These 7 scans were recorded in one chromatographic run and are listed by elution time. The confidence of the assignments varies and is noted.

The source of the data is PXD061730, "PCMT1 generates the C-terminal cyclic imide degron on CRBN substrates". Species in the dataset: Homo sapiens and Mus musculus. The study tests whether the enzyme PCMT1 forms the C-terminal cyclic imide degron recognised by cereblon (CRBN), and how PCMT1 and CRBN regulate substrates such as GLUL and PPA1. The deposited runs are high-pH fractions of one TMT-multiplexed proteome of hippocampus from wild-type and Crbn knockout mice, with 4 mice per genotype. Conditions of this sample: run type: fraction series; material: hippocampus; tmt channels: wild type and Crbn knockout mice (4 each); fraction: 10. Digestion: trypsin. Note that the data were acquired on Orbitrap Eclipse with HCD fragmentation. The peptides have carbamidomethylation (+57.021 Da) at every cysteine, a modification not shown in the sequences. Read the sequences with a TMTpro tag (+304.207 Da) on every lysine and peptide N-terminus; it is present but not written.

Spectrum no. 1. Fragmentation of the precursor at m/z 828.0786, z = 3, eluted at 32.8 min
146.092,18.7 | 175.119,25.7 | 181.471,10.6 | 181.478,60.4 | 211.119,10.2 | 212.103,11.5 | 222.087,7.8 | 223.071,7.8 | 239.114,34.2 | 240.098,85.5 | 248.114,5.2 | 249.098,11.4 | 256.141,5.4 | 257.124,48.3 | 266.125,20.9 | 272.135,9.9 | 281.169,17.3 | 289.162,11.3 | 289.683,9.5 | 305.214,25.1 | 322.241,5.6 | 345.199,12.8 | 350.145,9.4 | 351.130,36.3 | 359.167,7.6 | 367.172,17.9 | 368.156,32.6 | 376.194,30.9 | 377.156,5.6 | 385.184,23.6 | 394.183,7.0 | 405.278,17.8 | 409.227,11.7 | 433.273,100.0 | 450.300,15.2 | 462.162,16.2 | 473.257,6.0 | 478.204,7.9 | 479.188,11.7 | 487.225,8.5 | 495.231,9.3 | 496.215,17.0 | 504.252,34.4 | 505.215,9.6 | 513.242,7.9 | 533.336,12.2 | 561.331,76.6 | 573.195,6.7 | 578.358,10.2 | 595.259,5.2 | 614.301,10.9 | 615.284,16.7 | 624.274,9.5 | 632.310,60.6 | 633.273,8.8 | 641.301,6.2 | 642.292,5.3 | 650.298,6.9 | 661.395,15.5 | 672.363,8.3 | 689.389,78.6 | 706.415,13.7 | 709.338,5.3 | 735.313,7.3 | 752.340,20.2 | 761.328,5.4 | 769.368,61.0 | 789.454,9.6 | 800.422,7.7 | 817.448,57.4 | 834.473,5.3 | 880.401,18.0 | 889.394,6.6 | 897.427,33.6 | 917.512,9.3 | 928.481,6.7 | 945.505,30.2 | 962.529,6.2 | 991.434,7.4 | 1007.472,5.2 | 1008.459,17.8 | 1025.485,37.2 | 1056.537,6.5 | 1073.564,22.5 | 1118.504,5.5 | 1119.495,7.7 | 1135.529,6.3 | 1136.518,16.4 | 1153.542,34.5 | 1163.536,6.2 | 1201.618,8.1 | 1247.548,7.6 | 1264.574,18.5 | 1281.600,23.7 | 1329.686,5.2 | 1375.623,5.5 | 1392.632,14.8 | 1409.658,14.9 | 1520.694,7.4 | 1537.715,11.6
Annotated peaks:
ion	m/z
b1	433.273
b3	689.389
b2	561.331
y6	769.368
y5	632.310
b4	817.448
QQ internal	257.124
y8	1025.485
y9	1153.542
y4	504.252
y7	897.427
y3	376.194
b5	945.505
y1	175.119
intact tag	305.214
y10	1281.600
y6^2	385.184
b6	1073.564
QH internal	266.125
y6-NH3	752.340
y10-NH3	1264.574
y7-NH3	880.401
y8-NH3	1008.459
a1	405.278
y5-NH3	615.284
y9-NH3	1136.518
a3	661.395
y11	1409.658
y11-NH3	1392.632
a2	533.336
y12	1537.715
y2	289.162
y5-H2O	614.301
y2-NH3	272.135
a4	789.454
a5	917.512
y4-NH3	487.225
b3-NH3	672.363
b7	1201.618
y8^2	513.242
b4-NH3	800.422
y3-NH3	359.167
y12-NH3	1520.694
QQH internal	394.183
b5-NH3	928.481
b6-NH3	1056.537
y9-H2O	1135.529
y10^2	641.301
b8	1329.686
y8-H2O	1007.472
Assignment: QQQQQQQQQQQHQQSNR - confident
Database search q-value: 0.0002; Taxon: Mus musculus

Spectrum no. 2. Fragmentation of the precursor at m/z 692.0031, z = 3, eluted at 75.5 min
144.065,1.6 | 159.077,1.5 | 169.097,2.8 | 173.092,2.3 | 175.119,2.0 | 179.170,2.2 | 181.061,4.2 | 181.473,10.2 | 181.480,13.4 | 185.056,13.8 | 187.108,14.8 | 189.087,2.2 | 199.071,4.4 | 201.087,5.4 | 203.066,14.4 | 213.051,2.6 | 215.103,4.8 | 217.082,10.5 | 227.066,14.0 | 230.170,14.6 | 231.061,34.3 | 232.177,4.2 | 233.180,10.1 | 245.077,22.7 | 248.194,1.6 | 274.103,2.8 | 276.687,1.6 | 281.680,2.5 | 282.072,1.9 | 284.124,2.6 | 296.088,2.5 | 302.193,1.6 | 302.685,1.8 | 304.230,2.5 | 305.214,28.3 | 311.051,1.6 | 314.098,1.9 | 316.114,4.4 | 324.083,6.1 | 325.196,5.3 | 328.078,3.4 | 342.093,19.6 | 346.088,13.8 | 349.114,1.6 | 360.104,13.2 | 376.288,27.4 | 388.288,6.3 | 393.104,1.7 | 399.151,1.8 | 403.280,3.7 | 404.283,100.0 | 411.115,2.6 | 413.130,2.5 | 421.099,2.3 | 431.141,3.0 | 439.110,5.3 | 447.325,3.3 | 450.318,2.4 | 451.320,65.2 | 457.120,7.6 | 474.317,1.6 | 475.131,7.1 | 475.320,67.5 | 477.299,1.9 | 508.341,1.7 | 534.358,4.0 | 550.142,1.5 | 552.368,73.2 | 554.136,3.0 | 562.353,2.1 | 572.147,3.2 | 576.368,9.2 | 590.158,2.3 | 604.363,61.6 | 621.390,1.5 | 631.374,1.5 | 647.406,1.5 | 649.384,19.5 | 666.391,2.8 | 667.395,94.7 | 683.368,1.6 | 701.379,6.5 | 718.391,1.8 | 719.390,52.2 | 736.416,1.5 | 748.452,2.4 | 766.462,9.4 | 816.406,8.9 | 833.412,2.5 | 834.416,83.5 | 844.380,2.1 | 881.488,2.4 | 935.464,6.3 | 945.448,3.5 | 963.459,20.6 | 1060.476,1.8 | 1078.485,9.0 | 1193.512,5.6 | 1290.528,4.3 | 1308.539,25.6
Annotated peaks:
ion	m/z
b1	404.283
y3	667.395
b5	834.416
y2	552.368
b2	475.320
y1	451.320
b3	604.363
b4	719.390
DD internal	231.061
intact tag	305.214
a1	376.288
b9	1308.539
ED internal	245.077
b6	963.459
EDD-H2O internal	342.093
y3-H2O	649.384
DV-CO internal	187.108
DD-CO internal	203.066
ED-H2O internal	227.066
DDD internal	346.088
EDD internal	360.104
DT internal	217.082
y4	766.462
a3	576.368
b7	1078.485
b5-H2O	816.406
DDED internal	475.131
b4-H2O	701.379
a6	935.464
b8	1193.512
AE internal	201.087
y3-H2O^2	325.196
DV internal	215.103
DT-H2O internal	199.071
AED internal	316.114
b9-H2O	1290.528
y2-H2O	534.358
b6-H2O	945.448
a2	447.325
AEDD internal	431.141
y5	881.488
y4-H2O	748.452
AE-CO internal	173.092
DT-CO internal	189.087
b7-H2O	1060.476
y2^2	276.687
Assignment: VAEDDEDDDVDTK - confident
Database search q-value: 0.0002

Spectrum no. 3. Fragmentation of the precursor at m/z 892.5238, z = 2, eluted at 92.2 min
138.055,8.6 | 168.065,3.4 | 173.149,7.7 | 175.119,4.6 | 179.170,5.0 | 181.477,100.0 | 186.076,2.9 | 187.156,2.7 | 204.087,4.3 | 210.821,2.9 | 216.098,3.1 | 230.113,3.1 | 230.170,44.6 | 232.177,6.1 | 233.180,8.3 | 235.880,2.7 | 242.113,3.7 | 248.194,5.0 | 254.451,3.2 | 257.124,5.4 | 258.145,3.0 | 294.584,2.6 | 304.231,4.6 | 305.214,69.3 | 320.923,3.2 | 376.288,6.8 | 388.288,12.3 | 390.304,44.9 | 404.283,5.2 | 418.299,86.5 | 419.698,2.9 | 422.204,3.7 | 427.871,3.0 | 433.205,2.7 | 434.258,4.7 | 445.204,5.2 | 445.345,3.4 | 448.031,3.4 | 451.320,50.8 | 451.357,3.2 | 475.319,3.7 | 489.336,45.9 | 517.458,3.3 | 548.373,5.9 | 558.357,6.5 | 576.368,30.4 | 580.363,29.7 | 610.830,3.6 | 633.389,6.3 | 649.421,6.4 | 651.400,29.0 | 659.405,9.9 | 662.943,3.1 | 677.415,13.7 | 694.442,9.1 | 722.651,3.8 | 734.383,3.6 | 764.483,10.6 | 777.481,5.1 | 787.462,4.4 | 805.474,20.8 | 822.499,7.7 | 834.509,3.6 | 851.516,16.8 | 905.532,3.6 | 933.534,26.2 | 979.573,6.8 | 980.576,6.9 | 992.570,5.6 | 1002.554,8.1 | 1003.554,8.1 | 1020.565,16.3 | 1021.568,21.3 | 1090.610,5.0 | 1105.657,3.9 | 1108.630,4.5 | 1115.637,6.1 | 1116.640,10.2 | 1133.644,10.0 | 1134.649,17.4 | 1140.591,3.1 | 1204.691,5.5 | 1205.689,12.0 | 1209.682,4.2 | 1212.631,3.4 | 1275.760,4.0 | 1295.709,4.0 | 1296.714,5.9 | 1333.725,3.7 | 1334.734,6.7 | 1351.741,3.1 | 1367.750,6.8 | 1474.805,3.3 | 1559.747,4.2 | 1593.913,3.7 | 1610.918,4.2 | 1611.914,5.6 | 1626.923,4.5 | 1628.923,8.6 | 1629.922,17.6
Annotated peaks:
ion	m/z
b1	418.299
intact tag	305.214
y1	451.320
b2	489.336
a1	390.304
b3	576.368
y2	580.363
y3	651.400
b6	933.534
b5	805.474
y5	851.516
b7	1020.565
b4	677.415
y4	764.483
b8	1133.644
b4-H2O	659.405
b7-H2O+i	1003.554
b7-H2O	1002.554
y6+i	980.576
y6	979.573
b3-H2O	558.357
a4	649.421
y3-H2O	633.389
b8-H2O	1115.637
y9+i	1296.714
a3	548.373
a7	992.570
b9	1204.691
QQ internal	257.124
STQQ internal	445.204
a5	777.481
y7-NH3	1090.610
b5-H2O	787.462
y9	1295.709
a8	1105.657
b10	1333.725
a6	905.532
QS internal	216.098
TQ internal	230.113
Assignment: LASTQQSLAEK - confident
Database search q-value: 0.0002

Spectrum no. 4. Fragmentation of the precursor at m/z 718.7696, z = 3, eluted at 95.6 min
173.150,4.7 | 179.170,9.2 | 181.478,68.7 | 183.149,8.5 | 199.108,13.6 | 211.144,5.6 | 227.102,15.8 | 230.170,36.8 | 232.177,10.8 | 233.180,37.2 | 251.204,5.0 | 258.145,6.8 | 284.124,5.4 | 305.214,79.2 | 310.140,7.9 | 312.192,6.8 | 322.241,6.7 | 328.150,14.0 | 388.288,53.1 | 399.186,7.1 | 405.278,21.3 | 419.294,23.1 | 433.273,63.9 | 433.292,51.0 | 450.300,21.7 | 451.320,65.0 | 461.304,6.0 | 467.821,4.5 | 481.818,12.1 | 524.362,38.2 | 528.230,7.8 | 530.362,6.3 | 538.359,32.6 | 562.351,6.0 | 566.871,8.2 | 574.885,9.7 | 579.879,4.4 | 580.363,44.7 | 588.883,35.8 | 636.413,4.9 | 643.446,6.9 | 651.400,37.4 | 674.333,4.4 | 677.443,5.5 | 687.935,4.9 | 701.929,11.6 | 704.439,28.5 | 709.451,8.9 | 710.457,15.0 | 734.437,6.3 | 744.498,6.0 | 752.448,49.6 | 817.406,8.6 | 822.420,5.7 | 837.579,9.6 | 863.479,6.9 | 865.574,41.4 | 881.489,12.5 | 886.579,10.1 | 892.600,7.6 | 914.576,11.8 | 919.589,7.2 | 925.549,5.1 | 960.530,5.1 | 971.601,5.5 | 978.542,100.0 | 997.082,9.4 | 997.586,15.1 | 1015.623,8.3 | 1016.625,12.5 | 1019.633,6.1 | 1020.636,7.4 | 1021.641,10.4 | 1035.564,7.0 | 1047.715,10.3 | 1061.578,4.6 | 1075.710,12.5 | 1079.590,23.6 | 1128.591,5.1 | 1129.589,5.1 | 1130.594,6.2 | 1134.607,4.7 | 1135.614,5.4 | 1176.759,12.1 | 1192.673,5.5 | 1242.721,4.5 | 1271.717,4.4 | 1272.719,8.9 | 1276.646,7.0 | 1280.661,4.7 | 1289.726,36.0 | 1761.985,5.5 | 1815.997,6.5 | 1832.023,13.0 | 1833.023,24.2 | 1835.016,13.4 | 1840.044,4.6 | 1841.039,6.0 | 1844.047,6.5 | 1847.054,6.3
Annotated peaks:
ion	m/z
y6	978.542
intact tag	305.214
y1	451.320
b1	433.273
b2^2	433.292
y4	752.448
y2	580.363
b2	865.574
y3	651.400
y9	1289.726
b5^2	588.883
b4^2	538.359
y7	1079.590
a1	405.278
PE internal	227.102
TPE internal	328.150
TP internal	199.108
b4	1075.710
y5	881.489
b5	1176.759
b3^2	481.818
b7^2	701.929
a4	1047.715
a2	837.579
PI-CO internal	183.149
TPE-H2O internal	310.140
PETAE internal	528.230
PETA internal	399.186
KPI internal	643.446
y5-H2O	863.479
PIT internal	312.192
y4-H2O	734.437
KP internal	530.362
y2-H2O	562.351
KPIT internal	744.498
PI internal	211.144
y8	1192.673
y6-H2O	960.530
y7-H2O	1061.578
y9-H2O	1271.717
b5-H2O^2	579.879
Assignment: QKPITPETAEK - confident
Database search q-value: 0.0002

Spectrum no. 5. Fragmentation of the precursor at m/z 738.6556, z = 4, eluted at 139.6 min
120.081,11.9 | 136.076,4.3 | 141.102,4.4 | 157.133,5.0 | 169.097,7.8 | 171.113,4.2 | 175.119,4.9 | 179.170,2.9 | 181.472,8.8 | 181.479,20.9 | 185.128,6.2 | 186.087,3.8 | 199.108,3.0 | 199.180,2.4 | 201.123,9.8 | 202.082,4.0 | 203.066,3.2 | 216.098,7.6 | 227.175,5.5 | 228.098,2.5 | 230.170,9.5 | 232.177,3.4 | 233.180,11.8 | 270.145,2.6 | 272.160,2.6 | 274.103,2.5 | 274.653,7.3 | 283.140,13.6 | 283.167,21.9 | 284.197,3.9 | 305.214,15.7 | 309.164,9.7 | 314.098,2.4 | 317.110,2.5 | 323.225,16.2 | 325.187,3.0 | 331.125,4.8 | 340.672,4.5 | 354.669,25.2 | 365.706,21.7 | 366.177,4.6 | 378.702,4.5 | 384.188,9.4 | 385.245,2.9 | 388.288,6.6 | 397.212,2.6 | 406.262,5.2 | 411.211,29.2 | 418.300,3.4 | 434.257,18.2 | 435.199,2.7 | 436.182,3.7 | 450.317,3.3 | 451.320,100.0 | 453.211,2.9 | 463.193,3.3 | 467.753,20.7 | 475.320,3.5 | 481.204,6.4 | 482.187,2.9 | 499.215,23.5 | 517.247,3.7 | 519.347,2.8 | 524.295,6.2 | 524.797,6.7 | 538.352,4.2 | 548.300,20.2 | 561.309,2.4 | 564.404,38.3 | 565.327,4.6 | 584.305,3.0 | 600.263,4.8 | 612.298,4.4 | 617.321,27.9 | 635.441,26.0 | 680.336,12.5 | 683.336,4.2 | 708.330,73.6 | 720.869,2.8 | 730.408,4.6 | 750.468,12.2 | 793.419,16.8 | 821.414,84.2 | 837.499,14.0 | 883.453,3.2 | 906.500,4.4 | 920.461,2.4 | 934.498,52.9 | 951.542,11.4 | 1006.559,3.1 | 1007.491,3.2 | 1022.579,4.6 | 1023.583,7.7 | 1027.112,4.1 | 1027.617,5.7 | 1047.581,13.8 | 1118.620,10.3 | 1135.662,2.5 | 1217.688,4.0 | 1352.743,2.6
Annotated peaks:
ion	m/z
y1	451.320
b4	821.414
b3	708.330
b5	934.498
y2	564.404
y3	635.441
PANTD internal	499.215
b2	548.300
b1	434.257
a4	793.419
intact tag	305.214
y5	837.499
b6	1047.581
PAN internal	283.140
a3	680.336
y4	750.468
y6	951.542
b7	1118.620
VT internal	201.123
TPAN internal	384.188
PA internal	169.097
NT internal	216.098
LA internal	185.128
LI internal	227.175
a1	406.262
LA-CO internal	157.133
NTD internal	331.125
y7	1022.579
PA-CO internal	141.102
PANTDL internal	612.298
a5	906.500
AV internal	171.113
b8	1217.688
NS internal	202.082
LAV internal	284.197
AN internal	186.087
SD internal	203.066
TP internal	199.108
LAVT internal	385.245
AVT internal	272.160
TPA internal	270.145
y8	1135.662
SDA internal	274.103
NSD internal	317.110
LI-CO internal	199.180
Assignment: ENCLILAVTPANTDLANSDALK - confident
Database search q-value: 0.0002

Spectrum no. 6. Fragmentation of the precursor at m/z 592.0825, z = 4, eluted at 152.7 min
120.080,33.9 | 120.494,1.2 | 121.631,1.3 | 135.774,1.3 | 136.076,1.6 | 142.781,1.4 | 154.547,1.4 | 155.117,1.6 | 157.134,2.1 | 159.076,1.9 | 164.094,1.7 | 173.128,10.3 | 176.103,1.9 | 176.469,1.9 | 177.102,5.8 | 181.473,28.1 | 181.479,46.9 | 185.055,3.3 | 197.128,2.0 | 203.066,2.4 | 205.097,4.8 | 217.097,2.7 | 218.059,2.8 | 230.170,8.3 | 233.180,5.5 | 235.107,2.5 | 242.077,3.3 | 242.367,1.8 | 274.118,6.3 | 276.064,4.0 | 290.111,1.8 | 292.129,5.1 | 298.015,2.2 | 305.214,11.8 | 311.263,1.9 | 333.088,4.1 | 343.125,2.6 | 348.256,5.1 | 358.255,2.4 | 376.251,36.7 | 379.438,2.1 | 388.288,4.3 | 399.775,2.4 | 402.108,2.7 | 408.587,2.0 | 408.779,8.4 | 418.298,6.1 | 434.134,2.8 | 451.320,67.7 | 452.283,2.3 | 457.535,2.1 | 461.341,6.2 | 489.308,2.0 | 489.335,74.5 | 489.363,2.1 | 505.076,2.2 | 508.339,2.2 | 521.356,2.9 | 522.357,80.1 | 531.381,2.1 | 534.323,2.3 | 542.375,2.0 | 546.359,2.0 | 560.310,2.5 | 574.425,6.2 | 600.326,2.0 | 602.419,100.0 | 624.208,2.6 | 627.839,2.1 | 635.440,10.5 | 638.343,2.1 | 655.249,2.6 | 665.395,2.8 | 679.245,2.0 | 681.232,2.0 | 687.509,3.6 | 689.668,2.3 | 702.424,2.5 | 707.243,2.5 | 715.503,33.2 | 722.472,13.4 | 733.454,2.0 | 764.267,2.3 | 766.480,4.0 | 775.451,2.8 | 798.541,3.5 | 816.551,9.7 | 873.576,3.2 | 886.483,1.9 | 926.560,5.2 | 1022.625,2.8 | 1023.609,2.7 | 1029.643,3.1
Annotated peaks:
ion	m/z
b3	602.419
y2	522.357
b2	489.335
y1	451.320
b1	376.251
Imm-F	120.080
b4	715.503
y4	722.472
intact tag	305.214
y3	635.440
b5	816.551
SGF-H2O internal	274.118
a2	461.341
a3	574.425
GF-CO internal	177.102
y6	926.560
a1	348.256
SGF internal	292.129
GF internal	205.097
GCD internal	333.088
CD internal	276.064
a4	687.509
b5-H2O	798.541
DS-H2O internal	185.055
b6	873.576
GC internal	218.059
TGCD internal	434.134
FS-H2O internal	217.097
FS internal	235.107
DS internal	203.066
TG internal	159.076
Assignment: AILITGCDSGFGFSLAK - confident
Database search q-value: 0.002; Taxon: Mus musculus

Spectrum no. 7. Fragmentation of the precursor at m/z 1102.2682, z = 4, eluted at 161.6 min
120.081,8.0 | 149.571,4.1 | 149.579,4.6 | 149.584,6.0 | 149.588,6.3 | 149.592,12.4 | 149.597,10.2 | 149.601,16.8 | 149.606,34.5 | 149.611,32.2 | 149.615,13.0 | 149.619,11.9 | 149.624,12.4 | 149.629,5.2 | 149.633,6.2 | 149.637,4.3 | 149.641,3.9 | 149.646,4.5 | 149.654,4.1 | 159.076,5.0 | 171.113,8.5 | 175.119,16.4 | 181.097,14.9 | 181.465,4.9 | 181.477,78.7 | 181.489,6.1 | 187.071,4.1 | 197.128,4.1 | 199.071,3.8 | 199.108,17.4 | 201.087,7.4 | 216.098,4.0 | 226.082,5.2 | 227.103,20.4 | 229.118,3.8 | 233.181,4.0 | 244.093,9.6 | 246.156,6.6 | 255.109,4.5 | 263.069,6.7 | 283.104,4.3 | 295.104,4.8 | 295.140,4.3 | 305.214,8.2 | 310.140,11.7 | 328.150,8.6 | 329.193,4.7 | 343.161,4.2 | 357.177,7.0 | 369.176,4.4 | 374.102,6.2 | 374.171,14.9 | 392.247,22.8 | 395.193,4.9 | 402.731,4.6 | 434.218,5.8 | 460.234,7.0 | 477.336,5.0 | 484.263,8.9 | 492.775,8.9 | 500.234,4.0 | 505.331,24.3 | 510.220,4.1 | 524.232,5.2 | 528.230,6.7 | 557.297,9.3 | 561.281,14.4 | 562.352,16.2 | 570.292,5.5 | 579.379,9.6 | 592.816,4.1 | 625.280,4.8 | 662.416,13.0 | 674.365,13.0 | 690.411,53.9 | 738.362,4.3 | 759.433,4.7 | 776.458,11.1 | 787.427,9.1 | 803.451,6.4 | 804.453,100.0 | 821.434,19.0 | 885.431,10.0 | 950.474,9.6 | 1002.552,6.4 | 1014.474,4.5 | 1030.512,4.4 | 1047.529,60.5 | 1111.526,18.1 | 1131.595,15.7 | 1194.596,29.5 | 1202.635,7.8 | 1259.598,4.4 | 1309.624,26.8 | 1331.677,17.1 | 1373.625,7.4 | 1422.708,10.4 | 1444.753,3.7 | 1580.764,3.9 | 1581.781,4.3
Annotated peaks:
ion	m/z
b5	804.453
y9-CH4SO	1047.529
b4	690.411
y10-CH4SO	1194.596
y11-CH4SO	1309.624
b2	505.331
b1	392.247
y7-CH4SO	821.434
y9	1111.526
b10	1331.677
y1	175.119
b3	562.352
b8	1131.595
FPE internal	374.171
y5-CH4SO	561.281
y6-CH4SO	674.365
a4	662.416
PTE-H2O internal	310.140
a5	776.458
y12-CH4SO	1422.708
y7	885.431
ADG internal	244.093
y8-CH4SO	950.474
b5-NH3	787.427
PTE internal	328.150
intact tag	305.214
Imm-F	120.081
b9	1202.635
y11	1373.625
LQD internal	357.177
y4-CH4SO	460.234
PTEAE internal	528.230
y2	246.156
b7	1002.552
y7-H2O^2	434.218
y4	524.232
a2	477.336
y5	625.280
y3-CH4SO	329.193
y8	1014.474
y6	738.362
NEV internal	343.161
b11	1444.753
Assignment: SLGQNPTEAELQDM(+15.99)INEVDADGNGTIDFPEFLTMM(+15.99)AR - possible; SLGQNPTEAELQDM(+15.99)INEVDADGNGTIDFPEFLTM(+15.99)MAR - possible